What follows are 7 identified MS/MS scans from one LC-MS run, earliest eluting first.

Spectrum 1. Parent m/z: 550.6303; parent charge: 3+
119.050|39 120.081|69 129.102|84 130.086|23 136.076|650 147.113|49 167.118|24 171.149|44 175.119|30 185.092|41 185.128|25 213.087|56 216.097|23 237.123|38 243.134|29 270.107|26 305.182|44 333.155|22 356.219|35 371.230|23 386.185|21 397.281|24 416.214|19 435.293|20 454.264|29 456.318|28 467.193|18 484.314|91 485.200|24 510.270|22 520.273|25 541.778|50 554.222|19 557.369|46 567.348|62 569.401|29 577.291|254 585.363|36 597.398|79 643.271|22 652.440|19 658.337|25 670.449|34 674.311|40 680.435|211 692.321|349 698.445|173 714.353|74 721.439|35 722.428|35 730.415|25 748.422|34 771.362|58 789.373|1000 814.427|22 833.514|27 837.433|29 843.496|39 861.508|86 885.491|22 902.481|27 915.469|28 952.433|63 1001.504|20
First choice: KLEIITYPDGSQSAK
Posterior probability: 99%
Marked peaks:
* 129.102 = y1-18
* 130.086 = y1-17
* 136.076 = immonium Y
* 147.113 = y1
* 185.092 = internal PD-28
* 213.087 = internal PD
* 216.097 = internal SQ
* 243.134 = internal LE
* 270.107 = internal PDG
* 305.182 = y3
* 356.219 = internal LEI
* 371.230 = b3
* 386.185 = y8-18^2+
* 416.214 = y4-17
* 456.318 = a4
* 484.314 = b4
* 485.200 = internal PDGSQ
* 520.273 = y5
* 569.401 = a5
* 577.291 = y6
* 597.398 = b5
* 670.449 = a6
* 674.311 = y7-18
* 680.435 = b6-18
* 692.321 = y7
* 698.445 = b6
* 771.362 = y8-18
* 789.373 = y8
* 833.514 = a7
* 843.496 = b7-18
* 861.508 = b7
* 952.433 = y9

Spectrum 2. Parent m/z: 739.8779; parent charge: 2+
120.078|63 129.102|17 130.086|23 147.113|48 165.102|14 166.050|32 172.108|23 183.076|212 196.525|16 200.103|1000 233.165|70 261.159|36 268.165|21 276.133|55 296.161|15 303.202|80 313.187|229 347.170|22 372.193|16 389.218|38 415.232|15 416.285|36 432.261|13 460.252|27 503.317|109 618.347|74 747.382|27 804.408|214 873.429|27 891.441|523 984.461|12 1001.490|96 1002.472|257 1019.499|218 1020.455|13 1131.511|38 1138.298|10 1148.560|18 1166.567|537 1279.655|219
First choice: AQIFQSGEDSLGVK
Posterior probability: 99%
Marked peaks:
* 129.102 = y1-18
* 130.086 = y1-17
* 147.113 = y1
* 172.108 = a2
* 183.076 = b2-17
* 200.103 = b2
* 233.165 = internal IF-28
* 261.159 = internal IF
* 276.133 = internal FQ
* 296.161 = b3-17
* 303.202 = y3
* 313.187 = b3
* 389.218 = internal QIF
* 416.285 = y4
* 432.261 = a4
* 460.252 = b4
* 503.317 = y5
* 618.347 = y6
* 747.382 = y7
* 804.408 = y8
* 873.429 = y9-18
* 891.441 = y9
* 1001.490 = y10-18
* 1002.472 = y10-17
* 1019.499 = y10
* 1148.560 = y11-18
* 1166.567 = y11
* 1279.655 = y12

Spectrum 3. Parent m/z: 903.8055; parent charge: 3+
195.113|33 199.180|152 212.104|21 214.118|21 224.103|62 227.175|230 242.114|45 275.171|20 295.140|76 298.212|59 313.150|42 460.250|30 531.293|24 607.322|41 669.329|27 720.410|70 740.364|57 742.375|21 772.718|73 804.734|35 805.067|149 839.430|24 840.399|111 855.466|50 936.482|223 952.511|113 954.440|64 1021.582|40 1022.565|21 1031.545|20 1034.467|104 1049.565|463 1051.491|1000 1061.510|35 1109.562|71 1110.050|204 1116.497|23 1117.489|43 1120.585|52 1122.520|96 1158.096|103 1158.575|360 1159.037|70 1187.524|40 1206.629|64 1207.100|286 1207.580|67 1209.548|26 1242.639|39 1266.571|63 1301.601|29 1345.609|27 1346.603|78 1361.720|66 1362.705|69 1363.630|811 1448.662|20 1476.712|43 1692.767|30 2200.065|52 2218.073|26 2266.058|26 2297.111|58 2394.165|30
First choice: ILAPPPPAFISELPGSAPNGGGHQEQK
Posterior probability: 99%
Marked peaks:
* 195.113 = internal PP
* 199.180 = a2
* 212.104 = internal PN
* 224.103 = internal PGS-18
* 227.175 = b2
* 242.114 = internal PGS
* 275.171 = y2
* 298.212 = b3
* 313.150 = internal PGSA
* 607.322 = internal PPPPAF
* 669.329 = y5
* 804.734 = y24^3+
* 840.399 = y8
* 954.440 = y9
* 1034.467 = y10-17
* 1051.491 = y10
* 1109.562 = y22^2+
* 1122.520 = y11
* 1158.096 = y23^2+
* 1209.548 = y12
* 1266.571 = y13
* 1345.609 = y14-18
* 1346.603 = y14-17
* 1363.630 = y14
* 1476.712 = y15
* 1692.767 = y17
* 2200.065 = y22-18
* 2218.073 = y22
* 2297.111 = y23-18
* 2394.165 = y24-18

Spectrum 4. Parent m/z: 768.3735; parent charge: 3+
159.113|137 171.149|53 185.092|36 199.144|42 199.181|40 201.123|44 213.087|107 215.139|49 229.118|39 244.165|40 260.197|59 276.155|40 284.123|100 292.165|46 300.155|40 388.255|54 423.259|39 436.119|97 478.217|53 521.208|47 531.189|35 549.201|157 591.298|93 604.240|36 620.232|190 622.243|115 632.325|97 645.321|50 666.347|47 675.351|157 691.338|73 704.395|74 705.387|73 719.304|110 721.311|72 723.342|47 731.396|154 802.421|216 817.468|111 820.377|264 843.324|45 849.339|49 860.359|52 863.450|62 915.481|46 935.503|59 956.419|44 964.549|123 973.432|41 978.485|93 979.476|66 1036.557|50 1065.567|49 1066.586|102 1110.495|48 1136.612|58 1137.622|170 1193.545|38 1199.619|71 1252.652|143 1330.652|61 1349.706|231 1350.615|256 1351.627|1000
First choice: QMTEQNQLMYTDGQLVYKI
Posterior probability: 90%
Marked peaks:
* 260.197 = y2
* 423.259 = y3
* 591.298 = y10-18^2+
* 843.324 = b7-17
* 860.359 = b7
* 935.503 = y8
* 956.419 = b8-17
* 973.432 = b8
* 1036.557 = y9
* 1199.619 = y10
* 1330.652 = y11

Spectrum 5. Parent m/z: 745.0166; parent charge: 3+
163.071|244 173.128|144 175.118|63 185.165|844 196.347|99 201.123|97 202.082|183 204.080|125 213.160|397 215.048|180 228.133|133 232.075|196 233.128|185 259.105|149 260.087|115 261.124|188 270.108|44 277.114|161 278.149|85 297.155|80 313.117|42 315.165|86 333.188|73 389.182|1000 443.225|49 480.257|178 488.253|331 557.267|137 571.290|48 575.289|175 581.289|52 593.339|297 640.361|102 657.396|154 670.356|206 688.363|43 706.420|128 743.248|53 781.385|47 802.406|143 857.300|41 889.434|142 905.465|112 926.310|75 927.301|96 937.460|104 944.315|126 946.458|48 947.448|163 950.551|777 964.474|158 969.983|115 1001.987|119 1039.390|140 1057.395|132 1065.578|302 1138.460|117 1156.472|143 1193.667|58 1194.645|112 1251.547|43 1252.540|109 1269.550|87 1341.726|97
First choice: AC(cam)EGAM(ox)EQFKDPFILFGTR
Posterior probability: 99%
Marked peaks:
* 175.118 = y1
* 204.080 = a2
* 232.075 = b2
* 333.188 = y3
* 480.257 = y4
* 488.253 = internal FKDP
* 593.339 = y5
* 706.420 = y6
* 950.551 = y8
* 1065.578 = y9
* 1193.667 = y10

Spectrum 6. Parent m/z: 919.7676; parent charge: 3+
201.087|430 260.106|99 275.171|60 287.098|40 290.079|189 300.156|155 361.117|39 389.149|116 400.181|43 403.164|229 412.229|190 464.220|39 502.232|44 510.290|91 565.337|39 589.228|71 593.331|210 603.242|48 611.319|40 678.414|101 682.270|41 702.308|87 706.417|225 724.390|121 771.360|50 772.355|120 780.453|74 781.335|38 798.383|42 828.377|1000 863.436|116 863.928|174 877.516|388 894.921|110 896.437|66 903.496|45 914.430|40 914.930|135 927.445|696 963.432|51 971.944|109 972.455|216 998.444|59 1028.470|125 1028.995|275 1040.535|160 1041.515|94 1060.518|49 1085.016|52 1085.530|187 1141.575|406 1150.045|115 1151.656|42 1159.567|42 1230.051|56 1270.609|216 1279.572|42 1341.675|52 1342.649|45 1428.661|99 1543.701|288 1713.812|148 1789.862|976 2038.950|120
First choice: AEVC(cam)ELLDNGIDSAETIVGC(cam)AQHQK
Posterior probability: 99%
Marked peaks:
* 201.087 = b2
* 260.106 = internal VC(cam)
* 275.171 = y2
* 287.098 = internal DNG
* 290.079 = internal C(cam)E
* 300.156 = b3
* 389.149 = internal EVC(cam)
* 400.181 = internal LDNG
* 403.164 = internal C(cam)EL
* 412.229 = y3
* 464.220 = y8^2+
* 502.232 = internal VC(cam)EL
* 589.228 = b5
* 611.319 = y5
* 702.308 = b6
* 771.360 = y6
* 772.355 = y14^2+
* 828.377 = y7
* 914.430 = y17^2+
* 927.445 = y8
* 963.432 = y18-17^2+
* 971.944 = y18^2+
* 1040.535 = y9
* 1085.016 = y20^2+
* 1141.575 = y10
* 1270.609 = y11
* 1341.675 = y12
* 1543.701 = y14
* 1713.812 = y16
* 2038.950 = y19-17

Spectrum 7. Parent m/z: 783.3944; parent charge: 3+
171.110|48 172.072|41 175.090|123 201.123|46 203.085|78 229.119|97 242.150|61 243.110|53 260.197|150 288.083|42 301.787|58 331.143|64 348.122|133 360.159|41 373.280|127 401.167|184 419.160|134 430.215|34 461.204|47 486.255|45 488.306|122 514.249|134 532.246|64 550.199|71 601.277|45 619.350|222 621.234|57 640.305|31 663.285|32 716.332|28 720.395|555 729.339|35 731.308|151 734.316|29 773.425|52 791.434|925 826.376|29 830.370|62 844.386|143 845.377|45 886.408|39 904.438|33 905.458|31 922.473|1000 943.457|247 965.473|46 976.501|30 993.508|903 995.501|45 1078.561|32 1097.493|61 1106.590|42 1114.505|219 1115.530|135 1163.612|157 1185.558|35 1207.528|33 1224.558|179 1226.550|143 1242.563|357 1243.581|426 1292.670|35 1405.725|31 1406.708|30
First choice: LDGDIGC(cam)LVNGAGLAMATMDIIK
Posterior probability: 99%
Marked peaks:
* 172.072 = internal NG
* 175.090 = internal AM-28
* 201.123 = a2
* 203.085 = internal AM
* 229.119 = b2
* 242.150 = internal AGL
* 243.110 = internal NGA
* 260.197 = y2
* 288.083 = internal DGD
* 331.143 = internal IGC(cam)
* 348.122 = internal TMD
* 360.159 = internal MDI
* 373.280 = y3
* 401.167 = b4
* 419.160 = internal ATMD
* 461.204 = internal TMDI
* 486.255 = a5
* 488.306 = y4
* 514.249 = b5
* 619.350 = y5
* 720.395 = y6
* 731.308 = b7
* 773.425 = y7-18
* 791.434 = y7
* 826.376 = b8-18
* 844.386 = b8
* 905.458 = y8-17
* 922.473 = y8
* 943.457 = b9
* 993.508 = y9
* 1097.493 = b11-17
* 1106.590 = y10
* 1114.505 = b11
* 1163.612 = y11
* 1185.558 = b12
* 1224.558 = b13-18
* 1242.563 = b13
* 1405.725 = y14

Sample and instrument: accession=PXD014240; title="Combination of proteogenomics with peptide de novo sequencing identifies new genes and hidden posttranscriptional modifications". Sample origin: Sordaria macrospora. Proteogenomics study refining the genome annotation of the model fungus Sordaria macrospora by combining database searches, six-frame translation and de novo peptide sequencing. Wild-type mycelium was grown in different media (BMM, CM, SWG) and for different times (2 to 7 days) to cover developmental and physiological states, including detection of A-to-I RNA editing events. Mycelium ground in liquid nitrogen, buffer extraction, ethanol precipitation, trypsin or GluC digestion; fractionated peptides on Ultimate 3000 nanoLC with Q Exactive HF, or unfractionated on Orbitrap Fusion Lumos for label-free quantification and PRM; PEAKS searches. Recorded for this sample: strain: R19027 (wild type); genotype: wild type; genome: PRJNA391581; material: mycelium; time: 7 days; medium: BMM liquid medium; method: trypsin digestion, pH 8. The enzyme used for digestion was trypsin.